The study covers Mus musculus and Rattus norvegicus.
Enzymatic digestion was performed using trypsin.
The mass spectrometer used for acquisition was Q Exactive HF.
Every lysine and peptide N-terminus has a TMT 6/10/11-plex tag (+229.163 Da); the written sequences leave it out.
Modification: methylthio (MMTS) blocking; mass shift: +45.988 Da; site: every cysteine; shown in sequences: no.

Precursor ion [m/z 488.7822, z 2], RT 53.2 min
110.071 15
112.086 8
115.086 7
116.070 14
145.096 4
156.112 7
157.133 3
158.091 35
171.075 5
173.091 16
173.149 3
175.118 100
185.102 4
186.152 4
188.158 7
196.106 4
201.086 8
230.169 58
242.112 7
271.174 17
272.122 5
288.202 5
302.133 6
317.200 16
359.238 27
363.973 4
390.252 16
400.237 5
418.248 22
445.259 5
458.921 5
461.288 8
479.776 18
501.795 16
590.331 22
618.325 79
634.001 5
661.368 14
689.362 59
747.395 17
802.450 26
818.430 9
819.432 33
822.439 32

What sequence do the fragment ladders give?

From precursor m/z 488.7822 and charge 2+, the neutral mass comes to 975.550 Da.

y-ion series, C-terminus onward, starting at 19.018 (water plus a proton):
y1 175.118: +156.100 = R
y2 288.202: +113.084 = L/I
y3 359.238: +71.036 = A
Interval from the last y ion to the full peptide (MH+): 617.32 = a gap of unknown composition

Take a proton (1.007) as the start and read the b series from the N-terminus:
b1 317.200: +316.193 = S with the terminal +229.16
b2 418.248: +101.048 = T
b4 618.325: +200.077 = perhaps A + E (order unknown)
b5 689.362: +71.037 = A
b6 802.450: +113.088 = L/I
From the last b ion to the whole peptide (MH+ - H2O): 156.10 = R

Partial sequence: ST[200.077]ALR. L is written for L/I.

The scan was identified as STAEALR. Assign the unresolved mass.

200.077 = AE (calculated 200.080)
Whole peptide: calculated 975.555 Da, measured 975.550.

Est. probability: 95%
Annotation:
ion	m/z
immonium R-NH3	112.086
TA-CO internal	145.096
y1-NH3+	158.091
TA internal	173.091
y1+	175.118
AE internal	201.086
whole tag	230.169
y2-NH3+	271.174
AEA internal	272.122
y2+	288.202
TAE internal	302.133
b1+	317.200
y3+	359.238
a2+	390.252
b2-H2O+	400.237
b2+	418.248
a3+	461.288
parent-H2O++	479.776
a4+	590.331
b4+	618.325
a5+	661.368
b5+	689.362
b6+	802.450